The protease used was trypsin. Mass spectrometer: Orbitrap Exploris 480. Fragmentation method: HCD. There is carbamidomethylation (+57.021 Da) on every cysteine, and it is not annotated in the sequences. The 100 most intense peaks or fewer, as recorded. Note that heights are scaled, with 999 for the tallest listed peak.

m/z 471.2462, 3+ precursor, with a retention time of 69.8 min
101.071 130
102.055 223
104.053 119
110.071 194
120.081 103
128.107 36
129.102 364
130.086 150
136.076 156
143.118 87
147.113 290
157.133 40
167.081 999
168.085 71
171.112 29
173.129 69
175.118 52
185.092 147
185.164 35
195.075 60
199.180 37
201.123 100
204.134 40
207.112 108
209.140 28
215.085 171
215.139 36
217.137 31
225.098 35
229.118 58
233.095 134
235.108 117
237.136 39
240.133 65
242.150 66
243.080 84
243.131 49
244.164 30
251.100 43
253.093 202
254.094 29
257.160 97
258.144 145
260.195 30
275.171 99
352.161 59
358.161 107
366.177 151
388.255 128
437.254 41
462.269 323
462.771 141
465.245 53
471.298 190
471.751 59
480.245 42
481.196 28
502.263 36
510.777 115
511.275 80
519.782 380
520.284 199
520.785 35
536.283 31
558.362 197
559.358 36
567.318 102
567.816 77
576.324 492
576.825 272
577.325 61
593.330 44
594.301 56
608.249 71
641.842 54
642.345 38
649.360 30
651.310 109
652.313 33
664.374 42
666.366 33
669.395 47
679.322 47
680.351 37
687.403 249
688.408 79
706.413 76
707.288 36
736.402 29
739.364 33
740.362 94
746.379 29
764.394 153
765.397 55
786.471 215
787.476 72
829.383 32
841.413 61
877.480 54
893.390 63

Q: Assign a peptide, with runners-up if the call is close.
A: EMLDHVEGLLQK (prob. 99%)

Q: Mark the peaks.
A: y10^2 at 576.324, y9^2 at 519.782, y1-H2O at 129.102, y8^2 at 462.269, y1 at 147.113, y10^2 iso1 at 576.825, y6 at 687.403, a1 at 102.055, y7 at 786.471, internal DH at 253.093, y9^2 iso1 at 520.284, y5 at 558.362, immonium H at 110.071, internal LDH at 366.177, y1-NH3 at 130.086, y2-NH3 at 258.144, y8^2 iso1 at 462.771, a2 at 233.095, immonium Q at 101.071, y3 at 388.255, immonium M at 104.053, y9-H2O^2 at 510.777, y10-H2O^2 at 567.318, internal LD-CO at 201.123, y2 at 275.171, y2-H2O at 257.160, internal GL-CO at 143.118, b2-H2O at 243.080, y9-H2O^2 iso1 at 511.275, y6 iso1 at 688.408, y10-H2O^2 iso1 at 567.816, y7 iso1 at 787.476, b5-H2O at 608.249, internal LQ at 242.150, y10^2 iso2 at 577.325, internal DHV at 352.161, internal LD at 229.118, y11^2 at 641.842, parent-H2O^3 at 465.245, y6-H2O at 669.395, internal HV at 237.136, y11^2 iso1 at 642.345, y9^2 iso2 at 520.785, internal DH-CO at 225.098, internal DH iso1 at 254.094, internal GL at 171.112, internal HV-CO at 209.140

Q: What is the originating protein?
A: Serine--tRNA ligase (HMPREF2531_02748, A0A139LBQ9, Bacteroides intestinalis), residues 304 to 315 (other genes whose proteins hold it: 6).